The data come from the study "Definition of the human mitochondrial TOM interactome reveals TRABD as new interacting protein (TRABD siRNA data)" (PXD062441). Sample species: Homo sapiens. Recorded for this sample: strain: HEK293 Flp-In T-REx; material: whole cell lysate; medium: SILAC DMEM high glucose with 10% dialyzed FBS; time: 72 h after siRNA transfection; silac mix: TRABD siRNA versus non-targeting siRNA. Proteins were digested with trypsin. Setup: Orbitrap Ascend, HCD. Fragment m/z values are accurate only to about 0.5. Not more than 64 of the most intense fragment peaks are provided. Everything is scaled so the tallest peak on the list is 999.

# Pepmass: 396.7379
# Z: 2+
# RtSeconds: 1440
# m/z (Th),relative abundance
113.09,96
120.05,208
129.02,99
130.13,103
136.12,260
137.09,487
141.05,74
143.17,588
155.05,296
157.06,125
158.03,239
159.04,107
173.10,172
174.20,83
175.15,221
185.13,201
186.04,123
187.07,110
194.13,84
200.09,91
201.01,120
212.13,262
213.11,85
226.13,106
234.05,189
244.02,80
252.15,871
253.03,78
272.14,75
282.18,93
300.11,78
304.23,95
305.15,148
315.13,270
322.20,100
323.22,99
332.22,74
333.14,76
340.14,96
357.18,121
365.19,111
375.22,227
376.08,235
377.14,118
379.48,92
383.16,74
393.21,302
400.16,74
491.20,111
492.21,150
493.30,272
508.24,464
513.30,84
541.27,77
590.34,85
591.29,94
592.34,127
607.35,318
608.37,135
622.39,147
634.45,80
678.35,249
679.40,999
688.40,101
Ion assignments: 155.05 [y1+] | 252.15 [y2+] | 365.19 [y3+] | 608.37 [y5+] | 679.40 [y6+] | 185.13 [b2+] | 541.27 [b5+] | 137.09 [y1-H2O+] | 590.34 [y5-H2O+] | 591.29 [y5-NH3+] | 157.06 [a2+] | 400.16 [a4+]
Sequences that fit:
1. IAENLPK[Label:13C(6)15N(2)]	almost certain, 98%
Elemental formula: C29[13C]6H61N7[15N]2O11; Theoretical neutral mass: 791.4633 Da; Explained intensity: 31%; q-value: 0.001; Protein match: Zinc finger RNA-binding protein (ZFR, Q96KR1); Protein positions: 824-830; Organism: Homo sapiens; Measured neutral mass: 791.461 Da